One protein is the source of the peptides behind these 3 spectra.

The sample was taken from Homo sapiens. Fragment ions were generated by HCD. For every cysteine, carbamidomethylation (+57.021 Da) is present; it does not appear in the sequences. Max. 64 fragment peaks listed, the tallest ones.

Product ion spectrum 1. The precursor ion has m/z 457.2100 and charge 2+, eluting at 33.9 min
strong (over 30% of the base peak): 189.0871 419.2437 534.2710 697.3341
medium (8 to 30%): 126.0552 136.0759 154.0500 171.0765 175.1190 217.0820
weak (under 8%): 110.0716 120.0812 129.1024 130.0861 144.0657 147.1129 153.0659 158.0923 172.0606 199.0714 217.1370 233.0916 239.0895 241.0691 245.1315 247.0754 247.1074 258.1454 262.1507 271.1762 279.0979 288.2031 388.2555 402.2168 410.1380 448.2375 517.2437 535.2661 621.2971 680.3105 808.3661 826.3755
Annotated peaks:
y1 +R: 175.12
y2 +L: 288.20
y3 +M: 419.24
y4 +D: 534.27
y5 +Y: 697.33
y6 +E: 826.38
b2 +SE: 217.08
y1-NH3: 158.09
y2-NH3: 271.18
y3-NH3: 402.22
y4-NH3: 517.24
y5-NH3: 680.31
y6-H2O: 808.37
b2-H2O: 199.07
a2: 189.09
ML-CO internal: 217.14
ML internal: 245.13
DM internal: 247.08
YD internal: 279.10
YDM internal: 410.14
imm. Y: 136.08
Sequences that fit:
  SEYDMLR [secure, 99%]

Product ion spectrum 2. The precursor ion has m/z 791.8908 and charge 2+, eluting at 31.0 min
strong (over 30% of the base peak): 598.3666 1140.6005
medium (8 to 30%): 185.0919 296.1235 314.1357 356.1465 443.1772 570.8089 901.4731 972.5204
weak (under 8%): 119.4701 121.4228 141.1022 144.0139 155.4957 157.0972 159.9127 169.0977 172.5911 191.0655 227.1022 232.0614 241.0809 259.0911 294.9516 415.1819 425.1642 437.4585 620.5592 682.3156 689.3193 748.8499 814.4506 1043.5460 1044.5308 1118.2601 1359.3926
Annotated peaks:
y5: 598.37
y7 +TD: 814.45
y8 +S: 901.47
y9 +A: 972.52
y10 +A: 1043.55
y11 +P: 1140.60
y11++: 570.81
b2 +SP: 185.09
b3 +E: 314.14
b4 +E: 443.18
b3-H2O: 296.12
b4-H2O: 425.16
a2: 157.10
a4: 415.18
PA-CO internal: 141.10
PA internal: 169.10
PE internal: 227.10
EE-H2O internal: 241.08
EE internal: 259.09
PEE internal: 356.15
Sequences that fit:
  SPEEPAASTDPNIVR [secure, 99%]

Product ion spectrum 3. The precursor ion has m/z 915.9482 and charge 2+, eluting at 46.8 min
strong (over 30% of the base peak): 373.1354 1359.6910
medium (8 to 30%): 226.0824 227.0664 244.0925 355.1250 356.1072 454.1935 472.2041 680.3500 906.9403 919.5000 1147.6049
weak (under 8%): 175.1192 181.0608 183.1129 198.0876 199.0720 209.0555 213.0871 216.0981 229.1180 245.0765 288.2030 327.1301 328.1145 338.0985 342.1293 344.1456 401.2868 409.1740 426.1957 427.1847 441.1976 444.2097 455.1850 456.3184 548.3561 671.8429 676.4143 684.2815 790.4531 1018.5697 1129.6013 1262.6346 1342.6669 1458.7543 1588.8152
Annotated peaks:
y1 +R: 175.12
y2 +L: 288.20
y3 +I: 401.29
y4 +F: 548.36
y5 +Q: 676.41
y6 +N: 790.45
y7 +E: 919.50
y8 +V: 1018.57
y9 +E: 1147.60
y10 +D: 1262.63
y11 +P: 1359.69
y11++: 680.35
y12 +V: 1458.75
b2 +QD: 244.09
b3 +E: 373.14
b4 +V: 472.20
b6 +PD: 684.28
y9-H2O: 1129.60
y11-NH3: 1342.67
b2-H2O: 226.08
b2-NH3: 227.07
b3-H2O: 355.13
b3-NH3: 356.11
b4-H2O: 454.19
a2: 216.10
a4: 444.21
prec-H2O++: 906.94
PD internal: 213.09
EV internal: 229.12
DE internal: 245.08
PDE internal: 342.13
DEV internal: 344.15
DEVP internal: 441.20
Sequences that fit:
  QDEVPDEVENQFILR [secure, 99%]

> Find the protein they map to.
Transcription initiation factor TFIID subunit 7-like (TAF7L, Q5H9L4).

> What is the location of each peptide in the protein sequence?
QDEVPDEVENQFILR (91-105), SPEEPAASTDPNIVR (192-206), SEYDMLR (316-322).

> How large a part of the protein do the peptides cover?
That is 37 of 462 residues, so 8%.